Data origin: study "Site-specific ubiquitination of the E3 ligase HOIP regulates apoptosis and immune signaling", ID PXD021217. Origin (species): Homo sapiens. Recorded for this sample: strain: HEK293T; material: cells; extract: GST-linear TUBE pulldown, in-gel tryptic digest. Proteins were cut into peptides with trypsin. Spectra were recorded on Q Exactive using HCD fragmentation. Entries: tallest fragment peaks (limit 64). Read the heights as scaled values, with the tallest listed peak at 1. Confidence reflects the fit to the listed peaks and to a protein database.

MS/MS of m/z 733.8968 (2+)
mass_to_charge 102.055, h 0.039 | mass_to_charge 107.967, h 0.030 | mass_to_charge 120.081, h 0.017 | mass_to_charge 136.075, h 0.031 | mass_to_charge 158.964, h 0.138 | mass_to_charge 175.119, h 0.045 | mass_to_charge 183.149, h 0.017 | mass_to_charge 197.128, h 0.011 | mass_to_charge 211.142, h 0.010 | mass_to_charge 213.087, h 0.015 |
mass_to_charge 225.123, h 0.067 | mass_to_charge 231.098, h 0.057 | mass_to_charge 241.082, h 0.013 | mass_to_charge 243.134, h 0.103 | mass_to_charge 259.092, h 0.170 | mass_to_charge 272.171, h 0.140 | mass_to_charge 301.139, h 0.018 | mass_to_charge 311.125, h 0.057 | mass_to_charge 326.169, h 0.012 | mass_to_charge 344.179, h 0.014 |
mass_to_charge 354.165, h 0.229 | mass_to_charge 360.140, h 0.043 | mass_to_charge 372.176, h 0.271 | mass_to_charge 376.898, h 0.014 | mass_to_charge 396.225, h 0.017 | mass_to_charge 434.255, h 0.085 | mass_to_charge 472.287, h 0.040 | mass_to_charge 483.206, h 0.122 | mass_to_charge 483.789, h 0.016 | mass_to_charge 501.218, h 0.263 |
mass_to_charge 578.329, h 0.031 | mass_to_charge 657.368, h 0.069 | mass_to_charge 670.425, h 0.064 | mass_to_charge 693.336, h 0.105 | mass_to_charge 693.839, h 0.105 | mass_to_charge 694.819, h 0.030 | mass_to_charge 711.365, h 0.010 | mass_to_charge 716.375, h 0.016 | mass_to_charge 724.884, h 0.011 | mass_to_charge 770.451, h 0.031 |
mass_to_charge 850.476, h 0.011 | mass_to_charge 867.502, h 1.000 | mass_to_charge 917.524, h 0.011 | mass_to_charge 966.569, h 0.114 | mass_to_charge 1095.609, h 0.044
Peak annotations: 175.119: y1 +R | 272.171: y2 +P | 472.287: y4 +SI | 657.368: y6 +GQ | 770.451: y7 +L | 867.502: y8 +P | 434.255: y8^2 | 966.569: y9 +V | 483.789: y9^2 | 1095.609: y10 +E | 243.134: b2 +[+27.9949]-LT | 372.176: b3 +E | 501.218: b4 +E | 850.476: y8-NH3 | 225.123: b2-H2O | 354.165: b3-H2O | 483.206: b4-H2O | 344.179: a3 | 724.884: p-H2O^2 | 183.149: int. PL-CO | 197.128: int. VP | 211.142: int. PL | 213.087: int. TE-H2O | 231.098: int. TE | 241.082: int. EE-H2O | 259.092: int. EE | 326.169: int. EVP | 360.140: int. TEE | 396.225: int. PLGQ | 102.055: immonium E
Peptide: [+27.9949]-LTEEVPLGQSIPR
Chance of being right: 0.60
Runners-up: LT[+27.9949]EEVPLGQSIPR (0.30)
From protein: E3 ubiquitin-protein ligase RNF31 (RNF31, Q96EP0)
Position in protein: 1057-1069
Taxon: Homo sapiens
Precursor neutral mass: 1465.779 Da